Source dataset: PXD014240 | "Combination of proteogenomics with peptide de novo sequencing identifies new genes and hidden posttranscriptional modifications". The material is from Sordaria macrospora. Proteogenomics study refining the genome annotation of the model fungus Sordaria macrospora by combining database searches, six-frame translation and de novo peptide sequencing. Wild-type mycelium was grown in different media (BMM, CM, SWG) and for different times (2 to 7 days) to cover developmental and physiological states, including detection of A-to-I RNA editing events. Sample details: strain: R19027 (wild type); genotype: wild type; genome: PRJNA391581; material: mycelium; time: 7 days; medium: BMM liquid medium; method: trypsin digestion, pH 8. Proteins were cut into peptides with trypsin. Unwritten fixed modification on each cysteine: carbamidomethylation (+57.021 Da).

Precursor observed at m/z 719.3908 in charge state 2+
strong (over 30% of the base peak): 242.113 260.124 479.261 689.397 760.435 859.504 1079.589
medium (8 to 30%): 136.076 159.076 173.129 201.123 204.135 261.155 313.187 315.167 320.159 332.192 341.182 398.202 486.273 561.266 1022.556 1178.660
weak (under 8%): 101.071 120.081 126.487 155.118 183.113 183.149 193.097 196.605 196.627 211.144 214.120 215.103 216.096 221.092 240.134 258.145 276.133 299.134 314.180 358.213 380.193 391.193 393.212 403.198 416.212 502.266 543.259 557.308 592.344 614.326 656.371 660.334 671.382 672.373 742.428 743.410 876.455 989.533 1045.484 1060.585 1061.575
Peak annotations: y2+ at 204.135, y3+ at 332.192, y4+ at 479.261, y5+ at 592.344, y6+ at 689.397, y7+ at 760.435, y8+ at 859.504, y10+ at 1079.589, y11+ at 1178.660, b2+ at 159.076, b3+ at 260.124, b5+ at 416.212, y3-H2O+ at 314.180, y3-NH3+ at 315.167, y6-NH3+ at 672.373, y7-NH3+ at 743.410, b3-H2O+ at 242.113, b4-H2O+ at 341.182, b5-H2O+ at 398.202, b6-H2O+ at 561.266, b7-H2O+ at 660.334, int TV-CO at 173.129, int TV-H2O at 183.113, int PI-CO at 183.149, int GY-CO at 193.097, int TV at 201.123, int PI at 211.144, int GY at 221.092, int TVG-H2O at 240.134, int TVG at 258.145, int FQ at 276.133, int VGY at 320.159, int PIF at 358.213, int PIFQ at 486.273, imm(Q) at 101.071, imm(F) at 120.081, imm(Y) at 136.076
Candidate peptides:
  SATVGYVAPIFQGK	confident
PTMs: none | Formula: C67H104N16O19 | Precursor error: +0.5 ppm | Species: Sordaria macrospora | Neutral mass: 1436.767 Da